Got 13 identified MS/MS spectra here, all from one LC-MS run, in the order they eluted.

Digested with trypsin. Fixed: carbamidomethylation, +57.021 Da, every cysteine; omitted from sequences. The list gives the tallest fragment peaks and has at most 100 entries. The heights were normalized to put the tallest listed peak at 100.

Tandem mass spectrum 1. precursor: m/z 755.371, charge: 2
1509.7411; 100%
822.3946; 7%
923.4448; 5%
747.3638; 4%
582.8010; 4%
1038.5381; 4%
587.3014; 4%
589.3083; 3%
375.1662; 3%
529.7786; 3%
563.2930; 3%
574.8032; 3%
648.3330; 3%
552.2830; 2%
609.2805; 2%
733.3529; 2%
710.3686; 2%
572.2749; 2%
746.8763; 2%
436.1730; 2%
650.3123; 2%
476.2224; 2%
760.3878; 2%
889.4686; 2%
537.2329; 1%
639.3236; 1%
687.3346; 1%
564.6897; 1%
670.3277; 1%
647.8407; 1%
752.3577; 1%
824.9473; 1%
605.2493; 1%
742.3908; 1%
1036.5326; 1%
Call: TDEKLTATITCEK
Match probability: 90%
Other candidates: none close
PTMs: only the fixed ones
Fragment matches:
  537.2329 y4
  650.3123 y5
  822.3946 y7
  923.4448 y8
  1036.5326 y9
  587.3014 b5
  733.3529 y6-H2O
  670.3277 b6-H2O
  609.2805 b11-NH3^2
  1509.7411 precursor

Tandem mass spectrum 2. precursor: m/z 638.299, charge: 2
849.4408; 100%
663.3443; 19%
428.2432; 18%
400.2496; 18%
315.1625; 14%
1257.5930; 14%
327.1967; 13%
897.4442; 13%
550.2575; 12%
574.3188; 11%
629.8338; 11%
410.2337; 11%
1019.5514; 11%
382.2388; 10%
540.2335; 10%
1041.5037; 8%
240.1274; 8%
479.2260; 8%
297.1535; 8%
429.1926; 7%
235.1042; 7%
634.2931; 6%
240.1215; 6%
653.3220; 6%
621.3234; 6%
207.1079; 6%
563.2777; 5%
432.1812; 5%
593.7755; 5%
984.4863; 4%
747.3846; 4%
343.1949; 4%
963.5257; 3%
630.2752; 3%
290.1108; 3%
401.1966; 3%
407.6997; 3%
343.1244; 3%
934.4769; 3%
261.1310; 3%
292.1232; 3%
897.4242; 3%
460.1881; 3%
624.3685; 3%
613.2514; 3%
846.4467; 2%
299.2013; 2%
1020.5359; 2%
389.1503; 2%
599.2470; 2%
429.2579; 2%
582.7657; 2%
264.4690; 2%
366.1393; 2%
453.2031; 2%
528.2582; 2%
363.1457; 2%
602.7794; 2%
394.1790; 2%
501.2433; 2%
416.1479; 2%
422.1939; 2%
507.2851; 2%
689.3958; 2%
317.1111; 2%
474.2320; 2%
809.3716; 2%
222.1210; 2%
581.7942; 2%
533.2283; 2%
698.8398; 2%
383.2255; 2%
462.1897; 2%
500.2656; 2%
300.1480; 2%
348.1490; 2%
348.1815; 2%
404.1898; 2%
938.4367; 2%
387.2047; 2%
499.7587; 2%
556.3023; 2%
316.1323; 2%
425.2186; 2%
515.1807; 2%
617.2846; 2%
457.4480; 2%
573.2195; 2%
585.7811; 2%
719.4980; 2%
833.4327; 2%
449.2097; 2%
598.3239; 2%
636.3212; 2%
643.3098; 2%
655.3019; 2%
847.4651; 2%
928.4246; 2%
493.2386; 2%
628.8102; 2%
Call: AYGTAYVAMNSK
Match probability: 90%
Other candidates: none close
PTMs: none
Fragment matches:
  348.1815 y3
  479.2260 y4
  550.2575 y5
  984.4863 y9
  1041.5037 y10
  602.7794 y11^2
  235.1042 b2
  292.1232 b3
  928.4246 b9
  462.1897 y4-NH3
  533.2283 y5-NH3
  593.7755 y11-H2O^2
  207.1079 a2
Another precursor seems to contribute: EKGIPVISYDR (2+, m/z 638.84): b3 315.1625, b4 428.2432, y3 453.2031, y4 540.2335, b6 624.3685, y5 653.3220, y7 849.4408

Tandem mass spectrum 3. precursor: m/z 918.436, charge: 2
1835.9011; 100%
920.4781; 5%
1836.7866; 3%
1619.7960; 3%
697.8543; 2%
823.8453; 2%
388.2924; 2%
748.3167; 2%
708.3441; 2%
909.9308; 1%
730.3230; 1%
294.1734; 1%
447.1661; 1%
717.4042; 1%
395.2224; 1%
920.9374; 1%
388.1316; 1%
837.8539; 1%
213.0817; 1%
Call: SETEVTDEEVEAEIKK
Match probability: 90%
Other candidates: none close
PTMs: none
Fragment matches:
  388.2924 y3
  717.4042 y6
  1619.7960 y14
  447.1661 b4
  909.9308 precursor-NH3^2

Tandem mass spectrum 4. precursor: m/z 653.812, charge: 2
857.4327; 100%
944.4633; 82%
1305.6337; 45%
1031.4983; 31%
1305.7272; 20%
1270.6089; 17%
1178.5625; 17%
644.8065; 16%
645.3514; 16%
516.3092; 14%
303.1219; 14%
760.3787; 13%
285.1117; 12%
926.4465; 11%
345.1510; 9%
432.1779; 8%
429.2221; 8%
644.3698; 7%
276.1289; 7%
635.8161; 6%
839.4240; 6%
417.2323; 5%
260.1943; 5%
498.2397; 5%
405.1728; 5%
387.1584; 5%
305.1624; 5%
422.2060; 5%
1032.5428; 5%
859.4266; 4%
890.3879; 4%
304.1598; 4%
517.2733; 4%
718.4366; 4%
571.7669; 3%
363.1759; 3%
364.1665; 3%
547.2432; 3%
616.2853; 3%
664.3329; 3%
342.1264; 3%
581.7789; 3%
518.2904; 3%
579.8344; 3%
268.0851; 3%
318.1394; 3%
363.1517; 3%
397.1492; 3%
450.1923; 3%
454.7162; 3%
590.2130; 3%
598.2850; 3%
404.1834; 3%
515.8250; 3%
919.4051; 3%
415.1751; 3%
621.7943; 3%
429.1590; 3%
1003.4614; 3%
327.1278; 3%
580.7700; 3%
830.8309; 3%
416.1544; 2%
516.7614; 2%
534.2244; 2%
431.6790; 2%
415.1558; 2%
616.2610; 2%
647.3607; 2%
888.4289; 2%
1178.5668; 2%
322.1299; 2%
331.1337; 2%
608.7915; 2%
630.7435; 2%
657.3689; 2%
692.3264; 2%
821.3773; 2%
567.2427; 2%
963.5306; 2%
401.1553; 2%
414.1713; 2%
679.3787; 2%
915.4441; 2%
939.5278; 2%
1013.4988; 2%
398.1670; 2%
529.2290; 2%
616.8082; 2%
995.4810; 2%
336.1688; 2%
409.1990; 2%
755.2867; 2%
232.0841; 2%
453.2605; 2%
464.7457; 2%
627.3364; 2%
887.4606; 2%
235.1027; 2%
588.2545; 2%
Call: GAFSSPDEVLER
Match probability: 99%
Other candidates: none close
PTMs: none
Fragment matches:
  304.1598 y2
  516.3092 y4
  645.3514 y5
  760.3787 y6
  857.4327 y7
  429.2221 y7^2
  944.4633 y8
  1031.4983 y9
  1178.5668 y10
  276.1289 b3
  450.1923 b5
  547.2432 b6
  890.3879 b9
  1003.4614 b10
  627.3364 y5-H2O
  839.4240 y7-H2O
  926.4465 y8-H2O
  1013.4988 y9-H2O
  580.7700 y10-H2O^2
  616.2853 y11-H2O^2
  345.1510 b4-H2O
  432.1779 b5-H2O
  529.2290 b6-H2O
  644.8065 precursor-H2O^2
  342.1264 PDE internal
  429.1590 SPDE internal

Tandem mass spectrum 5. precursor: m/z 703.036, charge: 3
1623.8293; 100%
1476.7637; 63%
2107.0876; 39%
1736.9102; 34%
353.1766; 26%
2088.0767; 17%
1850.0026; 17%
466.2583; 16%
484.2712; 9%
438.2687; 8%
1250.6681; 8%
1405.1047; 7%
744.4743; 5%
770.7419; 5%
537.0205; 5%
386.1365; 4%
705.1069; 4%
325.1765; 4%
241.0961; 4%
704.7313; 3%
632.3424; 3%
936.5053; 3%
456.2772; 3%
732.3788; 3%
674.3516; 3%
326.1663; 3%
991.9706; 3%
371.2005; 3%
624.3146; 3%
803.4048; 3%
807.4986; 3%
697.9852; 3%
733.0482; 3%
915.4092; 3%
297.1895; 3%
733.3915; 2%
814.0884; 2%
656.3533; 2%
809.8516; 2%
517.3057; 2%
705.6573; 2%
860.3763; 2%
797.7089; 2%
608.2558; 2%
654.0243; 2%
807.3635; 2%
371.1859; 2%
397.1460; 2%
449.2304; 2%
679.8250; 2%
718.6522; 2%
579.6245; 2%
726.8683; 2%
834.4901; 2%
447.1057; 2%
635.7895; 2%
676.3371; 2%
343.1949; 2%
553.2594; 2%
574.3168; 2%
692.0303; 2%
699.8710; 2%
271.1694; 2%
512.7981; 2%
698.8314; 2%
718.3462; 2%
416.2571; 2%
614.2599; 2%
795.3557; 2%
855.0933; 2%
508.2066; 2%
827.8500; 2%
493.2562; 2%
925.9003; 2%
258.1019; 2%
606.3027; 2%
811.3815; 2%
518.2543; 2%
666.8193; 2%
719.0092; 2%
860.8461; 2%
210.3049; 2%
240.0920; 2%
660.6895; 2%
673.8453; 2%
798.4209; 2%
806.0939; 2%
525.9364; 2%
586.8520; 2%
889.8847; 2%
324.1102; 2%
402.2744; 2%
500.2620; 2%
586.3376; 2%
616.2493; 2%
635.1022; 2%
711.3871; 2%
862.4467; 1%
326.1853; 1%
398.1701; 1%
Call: EQLIFPEVEYDKVDKVR
Match probability: 99%
Other candidates: none close
PTMs: none
Fragment matches:
  402.2744 y3
  517.3057 y4
  744.4743 y6
  1250.6681 y10
  1476.7637 y12
  1623.8293 y13
  1736.9102 y14
  1850.0026 y15
  258.1019 b2
  371.1859 b3
  484.2712 b4
  803.4048 y13-H2O^2
  240.0920 b2-H2O
  353.1766 b3-H2O
  466.2583 b4-H2O
  343.1949 a3
  456.2772 a4
  2107.0876 precursor
  326.1663 PEV internal

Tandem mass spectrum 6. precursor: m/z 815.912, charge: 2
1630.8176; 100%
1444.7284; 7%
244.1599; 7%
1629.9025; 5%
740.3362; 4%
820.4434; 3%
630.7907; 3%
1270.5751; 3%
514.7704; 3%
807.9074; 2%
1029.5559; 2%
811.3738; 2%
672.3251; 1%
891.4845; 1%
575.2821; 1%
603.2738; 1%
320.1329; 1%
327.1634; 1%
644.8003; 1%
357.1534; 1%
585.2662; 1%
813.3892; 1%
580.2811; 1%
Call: SVGEMVHAFASATVPK
Match probability: 90%
Other candidates: none close
PTMs: none
Fragment matches:
  244.1599 y2
  820.4434 y8
  891.4845 y9
  514.7704 y10^2
  1444.7284 y14
  603.2738 b6
  740.3362 b7
  811.3738 b8
  644.8003 b13^2
  585.2662 b6-H2O
  1270.5751 b13-H2O
  575.2821 a6
  1630.8176 precursor

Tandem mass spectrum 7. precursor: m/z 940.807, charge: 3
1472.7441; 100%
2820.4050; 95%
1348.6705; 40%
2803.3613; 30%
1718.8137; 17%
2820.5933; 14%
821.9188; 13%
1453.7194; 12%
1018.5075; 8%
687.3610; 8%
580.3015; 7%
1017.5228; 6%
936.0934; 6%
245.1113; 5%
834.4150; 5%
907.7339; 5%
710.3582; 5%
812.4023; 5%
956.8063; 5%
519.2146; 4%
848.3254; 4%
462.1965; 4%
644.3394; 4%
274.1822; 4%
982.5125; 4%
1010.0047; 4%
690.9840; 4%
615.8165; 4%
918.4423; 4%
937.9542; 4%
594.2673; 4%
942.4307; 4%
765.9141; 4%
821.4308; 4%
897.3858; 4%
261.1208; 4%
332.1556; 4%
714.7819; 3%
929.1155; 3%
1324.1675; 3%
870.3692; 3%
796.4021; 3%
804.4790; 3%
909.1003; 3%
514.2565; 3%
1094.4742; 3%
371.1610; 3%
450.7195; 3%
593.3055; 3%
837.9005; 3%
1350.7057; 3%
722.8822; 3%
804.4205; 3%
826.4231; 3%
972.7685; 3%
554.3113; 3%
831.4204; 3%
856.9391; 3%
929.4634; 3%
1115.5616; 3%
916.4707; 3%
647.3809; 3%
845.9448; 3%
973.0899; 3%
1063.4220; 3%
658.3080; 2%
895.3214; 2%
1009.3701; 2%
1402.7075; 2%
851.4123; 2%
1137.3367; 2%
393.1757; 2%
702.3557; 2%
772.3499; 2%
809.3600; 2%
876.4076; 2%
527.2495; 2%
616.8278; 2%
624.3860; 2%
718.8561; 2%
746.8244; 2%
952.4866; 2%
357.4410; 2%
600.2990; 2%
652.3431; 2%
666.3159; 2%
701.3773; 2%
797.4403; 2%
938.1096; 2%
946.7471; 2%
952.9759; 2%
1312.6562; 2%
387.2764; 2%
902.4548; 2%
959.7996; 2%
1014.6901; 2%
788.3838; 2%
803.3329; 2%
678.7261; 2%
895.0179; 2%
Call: AAYSSGKPALGVGAGNAPAYVDSDVDIVR
Match probability: 90%
Other candidates: none close
PTMs: none
Fragment matches:
  274.1822 y2
  387.2764 y3
  918.4423 y8
  1017.5228 y9
  1348.6705 y12
  710.3582 y13^2
  831.4204 y16^2
  1718.8137 y17
  937.9542 y19^2
  393.1757 b4
  580.3015 b13^2
  615.8165 b14^2
  644.3394 b15^2
  1472.7441 b17
  902.4548 b20^2
  450.7195 y8-H2O^2
  666.3159 y12-NH3^2
  1402.7075 y13-NH3
  851.4123 y17-NH3^2
  462.1965 b5-H2O
  519.2146 b6-H2O
  929.4634 b10-NH3
  812.4023 b19-NH3^2
  2820.4050 precursor

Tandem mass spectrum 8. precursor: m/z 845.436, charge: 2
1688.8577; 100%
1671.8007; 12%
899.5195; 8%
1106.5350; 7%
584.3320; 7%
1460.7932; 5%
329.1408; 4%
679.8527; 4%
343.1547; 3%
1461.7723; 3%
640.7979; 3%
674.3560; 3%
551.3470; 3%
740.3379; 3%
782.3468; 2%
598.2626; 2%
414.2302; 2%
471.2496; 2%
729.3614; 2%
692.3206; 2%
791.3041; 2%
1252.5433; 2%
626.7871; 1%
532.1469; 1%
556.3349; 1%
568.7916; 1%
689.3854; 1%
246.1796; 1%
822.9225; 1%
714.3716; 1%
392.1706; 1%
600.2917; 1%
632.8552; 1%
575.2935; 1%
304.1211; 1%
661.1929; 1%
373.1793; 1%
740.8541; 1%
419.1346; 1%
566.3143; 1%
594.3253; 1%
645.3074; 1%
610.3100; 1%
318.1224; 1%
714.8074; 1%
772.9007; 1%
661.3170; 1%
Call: NDLKLPNLEDYEVK
Match probability: 90%
Other candidates: none close
PTMs: none
Fragment matches:
  246.1796 y2
  782.3468 y6
  1106.5350 y9
  610.3100 y10^2
  674.3560 y11^2
  1460.7932 y12
  343.1547 b3
  471.2496 b4
  584.3320 b5
  566.3143 b5-H2O

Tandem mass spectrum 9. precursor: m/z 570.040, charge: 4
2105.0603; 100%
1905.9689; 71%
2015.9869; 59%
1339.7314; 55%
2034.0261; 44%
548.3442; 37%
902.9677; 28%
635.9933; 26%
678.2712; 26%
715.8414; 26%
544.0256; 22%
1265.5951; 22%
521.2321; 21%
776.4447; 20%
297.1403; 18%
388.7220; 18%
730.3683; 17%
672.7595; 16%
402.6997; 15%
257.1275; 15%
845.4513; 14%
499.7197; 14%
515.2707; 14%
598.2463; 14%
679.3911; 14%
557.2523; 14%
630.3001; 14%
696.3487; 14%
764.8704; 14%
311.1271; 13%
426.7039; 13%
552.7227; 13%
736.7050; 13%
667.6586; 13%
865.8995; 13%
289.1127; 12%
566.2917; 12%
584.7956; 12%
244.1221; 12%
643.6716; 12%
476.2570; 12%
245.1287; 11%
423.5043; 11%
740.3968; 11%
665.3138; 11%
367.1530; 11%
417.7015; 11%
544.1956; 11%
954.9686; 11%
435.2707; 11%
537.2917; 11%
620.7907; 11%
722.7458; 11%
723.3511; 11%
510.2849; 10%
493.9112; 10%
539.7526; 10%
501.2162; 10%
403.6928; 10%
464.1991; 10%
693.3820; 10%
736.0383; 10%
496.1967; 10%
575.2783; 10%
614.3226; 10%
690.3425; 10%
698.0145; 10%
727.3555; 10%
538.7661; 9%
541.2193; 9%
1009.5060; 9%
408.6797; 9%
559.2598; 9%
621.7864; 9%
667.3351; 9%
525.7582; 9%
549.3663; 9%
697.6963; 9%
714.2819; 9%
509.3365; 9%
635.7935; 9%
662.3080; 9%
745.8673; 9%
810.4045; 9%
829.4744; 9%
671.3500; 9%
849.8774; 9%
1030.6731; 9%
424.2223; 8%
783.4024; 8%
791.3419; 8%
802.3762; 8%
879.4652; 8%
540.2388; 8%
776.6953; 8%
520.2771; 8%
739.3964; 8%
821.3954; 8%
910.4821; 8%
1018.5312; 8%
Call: ATAQTDNVHRPFYPMLIFR
Match probability: 99%
Other candidates: none close
PTMs: none
Fragment matches:
  435.2707 y3
  679.3911 y5
  776.4447 y6
  388.7220 y6^2
  1339.7314 y10
  845.4513 y13^2
  902.9677 y14^2
  1905.9689 y15
  635.9933 y15^3
  2034.0261 y16
  2105.0603 y17
  736.0383 y18^3
  538.7661 b10-H2O^2

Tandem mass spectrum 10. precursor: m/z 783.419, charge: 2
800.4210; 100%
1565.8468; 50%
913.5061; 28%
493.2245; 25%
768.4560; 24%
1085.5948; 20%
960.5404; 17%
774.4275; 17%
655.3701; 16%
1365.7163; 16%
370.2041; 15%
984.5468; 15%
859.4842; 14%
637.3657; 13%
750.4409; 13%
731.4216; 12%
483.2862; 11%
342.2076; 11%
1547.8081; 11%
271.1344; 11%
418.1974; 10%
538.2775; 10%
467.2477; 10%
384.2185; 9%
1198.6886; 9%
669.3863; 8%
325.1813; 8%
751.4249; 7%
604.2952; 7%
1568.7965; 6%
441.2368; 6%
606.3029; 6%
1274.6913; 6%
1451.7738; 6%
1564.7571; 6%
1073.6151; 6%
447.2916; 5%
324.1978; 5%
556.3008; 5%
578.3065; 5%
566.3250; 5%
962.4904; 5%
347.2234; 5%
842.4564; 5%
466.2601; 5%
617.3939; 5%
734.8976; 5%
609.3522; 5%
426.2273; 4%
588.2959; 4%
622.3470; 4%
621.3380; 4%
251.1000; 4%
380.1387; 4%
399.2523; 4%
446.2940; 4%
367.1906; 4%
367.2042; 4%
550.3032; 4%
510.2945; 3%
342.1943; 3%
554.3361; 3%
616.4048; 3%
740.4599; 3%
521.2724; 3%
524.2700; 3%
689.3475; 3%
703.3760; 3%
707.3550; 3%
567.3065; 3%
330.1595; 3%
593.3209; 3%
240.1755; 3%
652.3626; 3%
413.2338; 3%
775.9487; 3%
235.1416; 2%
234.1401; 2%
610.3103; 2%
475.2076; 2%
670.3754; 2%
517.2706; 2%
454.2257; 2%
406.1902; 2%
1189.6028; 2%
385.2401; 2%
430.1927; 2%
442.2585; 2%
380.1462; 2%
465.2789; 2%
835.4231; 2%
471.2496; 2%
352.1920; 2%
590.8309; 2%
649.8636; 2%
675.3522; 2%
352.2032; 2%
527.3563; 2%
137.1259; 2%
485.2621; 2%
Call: ISYELTQDGLVISK
Match probability: 99%
Other candidates: none close
PTMs: none
Fragment matches:
  234.1401 y2
  347.2234 y3
  446.2940 y4
  616.4048 y6
  731.4216 y7
  859.4842 y8
  960.5404 y9
  1073.6151 y10
  1365.7163 y12
  493.2245 b4
  606.3029 b5
  707.3550 b6
  835.4231 b7
  842.4564 y8-NH3
  593.3209 y11-NH3^2
  475.2076 b4-H2O
  588.2959 b5-H2O
  689.3475 b6-H2O
  774.4275 precursor-H2O^2

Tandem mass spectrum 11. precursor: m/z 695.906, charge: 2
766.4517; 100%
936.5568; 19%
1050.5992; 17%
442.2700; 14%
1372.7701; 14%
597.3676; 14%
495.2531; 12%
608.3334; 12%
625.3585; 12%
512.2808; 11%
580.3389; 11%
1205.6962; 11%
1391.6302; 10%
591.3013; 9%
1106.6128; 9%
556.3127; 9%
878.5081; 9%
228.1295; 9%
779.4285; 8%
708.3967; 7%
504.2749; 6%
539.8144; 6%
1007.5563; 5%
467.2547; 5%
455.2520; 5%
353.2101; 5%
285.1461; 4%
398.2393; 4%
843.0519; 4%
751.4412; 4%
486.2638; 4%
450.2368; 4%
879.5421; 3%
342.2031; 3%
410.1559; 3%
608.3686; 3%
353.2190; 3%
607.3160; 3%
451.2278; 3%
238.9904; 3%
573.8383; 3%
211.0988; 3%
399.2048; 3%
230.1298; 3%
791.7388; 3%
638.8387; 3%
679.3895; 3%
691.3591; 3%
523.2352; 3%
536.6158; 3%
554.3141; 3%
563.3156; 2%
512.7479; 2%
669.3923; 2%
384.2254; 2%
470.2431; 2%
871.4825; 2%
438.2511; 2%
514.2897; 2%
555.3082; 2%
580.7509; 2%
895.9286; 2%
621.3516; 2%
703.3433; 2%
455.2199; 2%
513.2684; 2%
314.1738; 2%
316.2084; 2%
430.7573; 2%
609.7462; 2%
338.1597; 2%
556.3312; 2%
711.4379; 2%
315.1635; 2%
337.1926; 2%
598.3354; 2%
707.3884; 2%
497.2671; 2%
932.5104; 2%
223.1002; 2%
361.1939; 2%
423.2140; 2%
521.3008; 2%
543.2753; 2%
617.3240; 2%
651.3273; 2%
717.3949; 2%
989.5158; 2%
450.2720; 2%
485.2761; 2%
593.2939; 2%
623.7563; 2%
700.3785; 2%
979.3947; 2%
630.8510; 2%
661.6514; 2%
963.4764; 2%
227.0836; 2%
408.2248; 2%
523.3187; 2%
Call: LNINGLPLNPVAR
Match probability: 99%
Other candidates: none close
PTMs: none
Fragment matches:
  442.2700 y4
  556.3127 y5
  669.3923 y6
  766.4517 y7
  879.5421 y8
  936.5568 y9
  1050.5992 y10
  228.1295 b2
  455.2520 b4
  512.2808 b5
  625.3585 b6
  573.8383 y11-NH3^2
  630.8510 y12-NH3^2
  495.2531 b5-NH3
  608.3334 b6-NH3
  932.5104 b9-NH3
  597.3676 a6
  398.2393 INGL internal
  521.3008 PLNPV internal

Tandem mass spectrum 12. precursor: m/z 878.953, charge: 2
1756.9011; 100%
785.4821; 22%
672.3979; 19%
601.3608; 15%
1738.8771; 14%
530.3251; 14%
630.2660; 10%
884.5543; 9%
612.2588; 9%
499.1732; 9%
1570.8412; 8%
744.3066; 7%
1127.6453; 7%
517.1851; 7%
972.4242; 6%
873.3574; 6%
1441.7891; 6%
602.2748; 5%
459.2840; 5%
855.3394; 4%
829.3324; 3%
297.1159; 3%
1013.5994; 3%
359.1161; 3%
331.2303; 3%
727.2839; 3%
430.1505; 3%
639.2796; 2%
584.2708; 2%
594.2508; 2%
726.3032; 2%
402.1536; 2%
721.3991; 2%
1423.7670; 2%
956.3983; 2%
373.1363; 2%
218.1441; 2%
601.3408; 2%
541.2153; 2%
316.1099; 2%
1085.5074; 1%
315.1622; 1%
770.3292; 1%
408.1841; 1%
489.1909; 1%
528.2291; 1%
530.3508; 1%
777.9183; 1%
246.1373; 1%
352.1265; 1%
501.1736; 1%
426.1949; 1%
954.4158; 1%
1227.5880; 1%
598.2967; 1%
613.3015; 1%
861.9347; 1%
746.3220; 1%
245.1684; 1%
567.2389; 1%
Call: ADEGGSLNEVLAAAQLAK
Match probability: 99%
Other candidates: none close
PTMs: none
Fragment matches:
  218.1441 y2
  331.2303 y3
  459.2840 y4
  530.3251 y5
  601.3608 y6
  672.3979 y7
  785.4821 y8
  884.5543 y9
  1013.5994 y10
  1127.6453 y11
  1441.7891 y15
  721.3991 y15^2
  1570.8412 y16
  316.1099 b3
  373.1363 b4
  430.1505 b5
  517.1851 b6
  630.2660 b7
  744.3066 b8
  873.3574 b9
  972.4242 b10
  1085.5074 b11
  1227.5880 b13
  1423.7670 y15-H2O
  499.1732 b6-H2O
  612.2588 b7-H2O
  726.3032 b8-H2O
  727.2839 b8-NH3
  855.3394 b9-H2O
  954.4158 b10-H2O
  489.1909 a6
  602.2748 a7
  1756.9011 precursor
  315.1622 SLN internal
  359.1161 DEGG internal

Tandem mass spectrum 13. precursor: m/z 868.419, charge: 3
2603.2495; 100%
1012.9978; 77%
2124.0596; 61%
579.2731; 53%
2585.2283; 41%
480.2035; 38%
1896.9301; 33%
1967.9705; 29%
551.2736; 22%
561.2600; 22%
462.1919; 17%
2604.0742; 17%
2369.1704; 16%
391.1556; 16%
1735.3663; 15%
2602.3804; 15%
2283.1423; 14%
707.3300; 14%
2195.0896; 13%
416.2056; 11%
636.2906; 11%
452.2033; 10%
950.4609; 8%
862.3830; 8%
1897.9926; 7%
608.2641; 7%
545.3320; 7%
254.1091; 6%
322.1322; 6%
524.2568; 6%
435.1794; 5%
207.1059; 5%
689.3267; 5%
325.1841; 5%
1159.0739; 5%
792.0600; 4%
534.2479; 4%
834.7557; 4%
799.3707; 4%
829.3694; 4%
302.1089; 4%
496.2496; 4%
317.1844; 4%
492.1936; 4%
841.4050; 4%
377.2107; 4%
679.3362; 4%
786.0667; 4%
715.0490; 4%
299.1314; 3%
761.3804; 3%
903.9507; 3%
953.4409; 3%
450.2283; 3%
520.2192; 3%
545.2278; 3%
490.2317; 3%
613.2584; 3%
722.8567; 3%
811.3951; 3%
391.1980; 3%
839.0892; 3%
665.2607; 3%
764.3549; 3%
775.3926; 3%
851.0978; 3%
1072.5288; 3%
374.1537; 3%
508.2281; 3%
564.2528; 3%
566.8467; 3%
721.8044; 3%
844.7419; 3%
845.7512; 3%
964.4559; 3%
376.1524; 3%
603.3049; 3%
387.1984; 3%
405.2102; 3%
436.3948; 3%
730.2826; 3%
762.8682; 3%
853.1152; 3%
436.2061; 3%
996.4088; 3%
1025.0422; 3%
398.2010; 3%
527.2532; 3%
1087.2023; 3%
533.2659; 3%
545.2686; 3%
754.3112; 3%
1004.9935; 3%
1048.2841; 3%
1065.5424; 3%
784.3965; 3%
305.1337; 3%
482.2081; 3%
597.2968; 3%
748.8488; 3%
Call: AYSSAVGAGAFVSEIFGEEADELRK
Match probability: 90%
Other candidates: none close
PTMs: none
Fragment matches:
  545.3320 y4
  597.2968 y10^2
  811.3951 y14^2
  1896.9301 y17
  1967.9705 y18
  1012.9978 y19^2
  2124.0596 y20
  2195.0896 y21
  761.3804 y22^3
  2369.1704 y23
  844.7419 y24^3
  480.2035 b5
  579.2731 b6
  636.2906 b7
  707.3300 b8
  764.3549 b9
  391.1556 b4-H2O
  462.1919 b5-H2O
  561.2600 b6-H2O
  689.3267 b8-H2O
  964.4559 b11-H2O
  679.3362 a8
  2603.2495 precursor
  405.2102 AFVS internal